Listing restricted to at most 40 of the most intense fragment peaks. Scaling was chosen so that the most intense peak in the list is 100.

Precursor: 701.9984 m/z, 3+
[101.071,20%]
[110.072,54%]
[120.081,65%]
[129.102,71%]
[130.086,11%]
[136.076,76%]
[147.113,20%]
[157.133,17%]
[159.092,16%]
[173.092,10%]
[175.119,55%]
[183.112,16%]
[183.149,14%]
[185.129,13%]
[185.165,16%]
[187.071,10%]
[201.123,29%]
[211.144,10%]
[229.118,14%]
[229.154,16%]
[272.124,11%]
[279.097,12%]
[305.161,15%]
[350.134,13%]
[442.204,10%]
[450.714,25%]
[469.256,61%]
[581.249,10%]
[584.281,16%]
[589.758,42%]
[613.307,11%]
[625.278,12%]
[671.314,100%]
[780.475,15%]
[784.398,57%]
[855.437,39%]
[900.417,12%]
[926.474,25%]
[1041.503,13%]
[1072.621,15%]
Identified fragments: 671.314 [y5] | 136.076 [immonium Y] | 120.081 [immonium F] | 469.256 [y3] | 784.398 [y6] | 175.119 [y1] | 110.072 [immonium H] | 589.758 [b10^2+] | 855.437 [y7] | 201.123 [internal IS] | 450.714 [b8^2+] | 926.474 [y8] | 157.133 [internal AI-28] | 584.281 [y4] | 183.112 [b2-17] | 305.161 [y2-17] | 1041.503 [y9] | 350.134 [internal ADY] | 185.129 [internal AI] | 279.097 [internal DY] | 625.278 [b11^2+] | 900.417 [b8] | 613.307 [b5] | 442.204 [b8-17^2+] | 173.092 [internal TA] | 187.071 [internal AD] | 581.249 [b10-17^2+]
Possible identities: {"KAFEHTADYDAAISDFFR": "almost certain, 99%"}
Elemental formula: C96H134N24O30
Monoisotopic mass: 2102.9698 Da
Matched intensity: 77%
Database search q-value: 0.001
Specificity: one end was not made by the enzyme

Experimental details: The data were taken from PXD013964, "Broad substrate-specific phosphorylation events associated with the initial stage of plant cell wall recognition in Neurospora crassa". Taxonomy: Neurospora crassa. The study asks how Neurospora crassa changes protein phosphorylation in the first minutes after sensing plant cell wall-related sugars. Sucrose-grown wild-type mycelium was starved briefly, then shifted for 2 min to D-galacturonic acid plus L-rhamnose, D-glucose, D-xylose, cellobiose or glucomannodextrins, or kept for 1 h without carbon, with 4 biological replicates. Global proteome and IMAC-enriched phosphoproteome were measured label-free. Sample conditions: strain: FGSC 2489; genotype: wild type; medium: Vogel's salts, pre-grown on 2% sucrose; treatment: glucomannodextrins; dose: 2 mM; time: 2 minute. Digestion: trypsin. Instrument: Q Exactive.